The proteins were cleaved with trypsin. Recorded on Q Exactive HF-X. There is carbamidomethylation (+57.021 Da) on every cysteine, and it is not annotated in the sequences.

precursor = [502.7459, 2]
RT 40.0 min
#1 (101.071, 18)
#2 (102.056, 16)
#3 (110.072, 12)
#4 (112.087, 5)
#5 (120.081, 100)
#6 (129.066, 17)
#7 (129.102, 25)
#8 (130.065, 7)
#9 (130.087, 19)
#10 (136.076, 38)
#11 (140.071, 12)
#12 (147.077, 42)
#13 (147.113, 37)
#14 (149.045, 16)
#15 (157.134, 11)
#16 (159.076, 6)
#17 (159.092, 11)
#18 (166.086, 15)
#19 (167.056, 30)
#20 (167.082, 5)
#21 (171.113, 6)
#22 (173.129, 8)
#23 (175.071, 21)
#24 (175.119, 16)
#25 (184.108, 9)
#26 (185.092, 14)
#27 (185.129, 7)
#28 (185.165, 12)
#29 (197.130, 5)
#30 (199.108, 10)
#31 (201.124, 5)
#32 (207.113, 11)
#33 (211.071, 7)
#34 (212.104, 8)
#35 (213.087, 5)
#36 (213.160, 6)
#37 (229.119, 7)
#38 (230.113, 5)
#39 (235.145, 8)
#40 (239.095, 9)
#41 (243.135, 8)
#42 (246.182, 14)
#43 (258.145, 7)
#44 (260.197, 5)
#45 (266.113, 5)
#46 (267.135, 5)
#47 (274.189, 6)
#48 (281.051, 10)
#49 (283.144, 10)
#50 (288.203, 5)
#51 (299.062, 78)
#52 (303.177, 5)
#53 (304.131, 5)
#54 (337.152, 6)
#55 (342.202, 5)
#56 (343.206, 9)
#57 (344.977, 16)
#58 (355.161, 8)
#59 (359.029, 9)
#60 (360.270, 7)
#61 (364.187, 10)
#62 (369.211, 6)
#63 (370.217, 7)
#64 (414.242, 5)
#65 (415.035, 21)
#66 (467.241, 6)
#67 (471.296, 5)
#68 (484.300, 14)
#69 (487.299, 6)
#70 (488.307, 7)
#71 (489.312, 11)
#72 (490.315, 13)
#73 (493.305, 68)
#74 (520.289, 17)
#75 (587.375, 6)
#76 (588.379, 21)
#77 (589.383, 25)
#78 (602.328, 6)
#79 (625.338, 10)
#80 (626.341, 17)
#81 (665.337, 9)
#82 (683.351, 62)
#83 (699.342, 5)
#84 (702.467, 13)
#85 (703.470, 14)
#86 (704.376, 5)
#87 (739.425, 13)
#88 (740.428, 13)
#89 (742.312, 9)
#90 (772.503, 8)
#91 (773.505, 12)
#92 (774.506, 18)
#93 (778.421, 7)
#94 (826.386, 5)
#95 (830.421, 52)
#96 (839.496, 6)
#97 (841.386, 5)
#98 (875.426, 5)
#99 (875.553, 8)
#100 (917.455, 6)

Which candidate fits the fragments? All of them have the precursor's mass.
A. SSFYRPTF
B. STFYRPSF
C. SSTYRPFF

Chosen: A (SSFYRPTF). In terms of matched b and y ions, the counts are 8 for A, 2 for B and 4 for C.

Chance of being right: 0.99
Interpreted peaks: 166.086 = y1, 267.135 = y2, 364.187 = y3, 520.289 = y4, 683.351 = y5, 830.421 = y6, 917.455 = y7, 175.071 = b2, 665.337 = y5-H2O, 304.131 = b3-H2O, 147.077 = a2, 467.241 = internal FYR, 112.087 = imm. R-NH3, 120.081 = imm. F, 136.076 = imm. Y